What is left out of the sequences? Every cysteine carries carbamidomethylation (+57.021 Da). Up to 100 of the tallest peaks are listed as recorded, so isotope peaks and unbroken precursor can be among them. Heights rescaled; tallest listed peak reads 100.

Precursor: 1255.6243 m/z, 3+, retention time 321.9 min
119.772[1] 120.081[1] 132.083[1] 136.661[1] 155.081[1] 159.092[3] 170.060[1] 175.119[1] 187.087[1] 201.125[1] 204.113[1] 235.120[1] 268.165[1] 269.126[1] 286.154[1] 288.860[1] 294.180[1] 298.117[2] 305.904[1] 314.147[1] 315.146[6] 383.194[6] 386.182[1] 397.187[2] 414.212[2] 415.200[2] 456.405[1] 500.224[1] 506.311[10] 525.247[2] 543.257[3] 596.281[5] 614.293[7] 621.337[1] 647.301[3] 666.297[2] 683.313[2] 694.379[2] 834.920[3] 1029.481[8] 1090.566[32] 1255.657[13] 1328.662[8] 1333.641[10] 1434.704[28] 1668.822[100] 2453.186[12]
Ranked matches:
- EVWQANPGIDPLTYGDIGGLPHTNEPCVLDFLAR (confidence 90%)
Mods: only the fixed ones; Calculated mass: 3763.8304 Da; Error: +5.5 ppm; Cleavages seen: 10 of 33; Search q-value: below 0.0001; Taxon: Toxoplasma gondii; Order not fixed by the main ion series: E1-W3, N6-L20, P21-H22, N24-E25, P26-L29, F31-A33
Fragment assignments:
1668.822  y14
1090.566  y9
1434.704  y12
1333.641  y11
506.311  y4
614.293  b5
383.194  int PGID
315.146  int WQ
596.281  b5-18
834.920  y14^2+
647.301  int PLTYGD
159.092  Imm-W
543.257  b4
525.247  b4-18
415.200  b3
414.212  int VWQ
397.187  b3-18
621.337  y5
386.182  int WQA
314.147  int QAN
500.224  int WQAN
201.125  a2
268.165  int PGI
175.119  y1
286.154  int VW
235.120  int PH
269.126  int NPG
155.081  int PG
120.081  Imm-F

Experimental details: The study's record names Homo sapiens and Toxoplasma gondii RH. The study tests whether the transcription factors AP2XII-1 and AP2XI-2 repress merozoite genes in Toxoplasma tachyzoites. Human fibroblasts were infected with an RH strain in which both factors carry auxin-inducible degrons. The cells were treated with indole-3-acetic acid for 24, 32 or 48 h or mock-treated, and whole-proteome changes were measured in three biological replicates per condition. The sample: strain: RH AP2XII-1 mAID / AP2XI-2 mAID; material: infected human foreskin fibroblast cells; genotype: AP2XII-1 and AP2XI-2 conditional double knockdown (auxin-inducible degron); treatment: indole-3-acetic acid (AP2 depletion); time: 48 h; medium: DMEM with 10% fetal bovine serum. Proteolysis was carried out with trypsin. Spectra from Q Exactive HF.